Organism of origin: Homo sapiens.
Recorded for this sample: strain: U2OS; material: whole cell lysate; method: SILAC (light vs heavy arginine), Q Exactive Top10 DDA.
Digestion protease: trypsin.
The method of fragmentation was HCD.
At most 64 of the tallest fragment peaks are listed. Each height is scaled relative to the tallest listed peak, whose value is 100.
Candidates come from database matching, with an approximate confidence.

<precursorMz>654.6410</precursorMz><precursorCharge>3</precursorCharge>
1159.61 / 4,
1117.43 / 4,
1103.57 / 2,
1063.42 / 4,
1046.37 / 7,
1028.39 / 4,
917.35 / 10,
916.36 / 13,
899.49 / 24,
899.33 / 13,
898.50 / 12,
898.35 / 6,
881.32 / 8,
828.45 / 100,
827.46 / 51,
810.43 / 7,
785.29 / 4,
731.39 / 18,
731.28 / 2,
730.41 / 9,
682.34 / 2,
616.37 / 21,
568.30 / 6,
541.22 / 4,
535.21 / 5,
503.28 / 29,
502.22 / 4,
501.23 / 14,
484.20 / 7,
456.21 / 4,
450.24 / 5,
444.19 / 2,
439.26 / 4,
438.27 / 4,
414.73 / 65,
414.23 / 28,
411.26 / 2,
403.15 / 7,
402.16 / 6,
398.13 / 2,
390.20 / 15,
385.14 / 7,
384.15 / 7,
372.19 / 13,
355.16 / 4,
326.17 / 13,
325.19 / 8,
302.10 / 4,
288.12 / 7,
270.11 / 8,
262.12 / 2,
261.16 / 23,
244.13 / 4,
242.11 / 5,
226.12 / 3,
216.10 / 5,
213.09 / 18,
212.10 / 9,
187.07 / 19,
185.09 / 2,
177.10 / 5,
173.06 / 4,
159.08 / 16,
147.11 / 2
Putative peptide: DATNVGDEGGFAPN[Deamidated]ILENK - 90% / DATN[Deamidated]VGDEGGFAPNILENK - 5%
Modifications: deamidation on N14; Molecular formula: C83H128N22O33; Monoisotopic mass: 1960.9014 Da; Cleavages seen: 14 of 18; From protein: Alpha-enolase (ENO1, P06733); Position in protein: 203-221; Organism: Homo sapiens; Order not shown by the fragments: D1-A2, G6-G9
Ions assigned for the first candidate: 147.11 -> y1 +K | 261.16 -> y2 +N | 390.20 -> y3 +E | 503.28 -> y4 +L | 616.37 -> y5 +I | 731.39 -> y6 +N[Deamidated] | 828.45 -> y7 +P | 414.73 -> y7++ | 899.49 -> y8 +A | 450.24 -> y8++ | 1103.57 -> y10 +GF | 187.07 -> b2 +DA | 288.12 -> b3 +T | 402.16 -> b4 +N | 501.23 -> b5 +V | 916.36 -> b10 | 1063.42 -> b11 +F | 244.13 -> y2-NH3 | 372.19 -> y3-H2O | 270.11 -> b3-H2O | 384.15 -> b4-H2O | 385.14 -> b4-NH3 | 484.20 -> b5-NH3 | 785.29 -> b8-NH3 | 898.35 -> b10-H2O | 899.33 -> b10-NH3 | 1117.43 -> b12-NH3 | 159.08 -> a2 | 173.06 -> internal-GD | 185.09 -> internal-PN[Deamidated]-CO | 213.09 -> internal-PN[Deamidated] | 216.10 -> internal-TN | 262.12 -> internal-GGF | 302.10 -> internal-GDE | 326.17 -> internal-PN[Deamidated]I | 439.26 -> internal-PN[Deamidated]IL | 568.30 -> internal-PN[Deamidated]ILE | 682.34 -> internal-PN[Deamidated]ILEN